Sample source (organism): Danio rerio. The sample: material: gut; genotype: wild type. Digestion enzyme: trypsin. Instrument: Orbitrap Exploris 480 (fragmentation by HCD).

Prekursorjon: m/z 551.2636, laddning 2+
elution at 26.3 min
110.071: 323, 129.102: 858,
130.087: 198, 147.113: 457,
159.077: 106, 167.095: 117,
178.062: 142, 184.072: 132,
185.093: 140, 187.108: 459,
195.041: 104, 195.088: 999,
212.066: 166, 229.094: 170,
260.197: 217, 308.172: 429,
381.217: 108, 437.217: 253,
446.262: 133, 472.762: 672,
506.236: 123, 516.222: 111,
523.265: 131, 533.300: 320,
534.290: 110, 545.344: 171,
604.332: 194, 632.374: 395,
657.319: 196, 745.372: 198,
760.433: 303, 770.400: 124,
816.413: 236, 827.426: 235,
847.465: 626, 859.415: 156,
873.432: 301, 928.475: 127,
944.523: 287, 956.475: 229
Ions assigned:
* 147.113 = y1
* 260.197 = y2
* 446.262 = y4
* 533.300 = y5
* 604.332 = y6
* 816.413 = y8
* 873.432 = y9
* 437.217 = y9²⁺
* 229.094 = b2
* 129.102 = y1-H2O
* 130.087 = y1-NH3
* 212.066 = b2-NH3
Sequence: NNGPDASADLK, 99%
Modifications: none; Chemical formula: C44H72N14O19; Intensity explained: 33%; Backbone bonds with an ion: 7 of 10; Protein: protein-tyrosine-phosphatase (ptprh, A0A8M6YYB8); Location: 735-745; Organism: Danio rerio; Order not fixed by the main ion series: P4-D5, A8-D9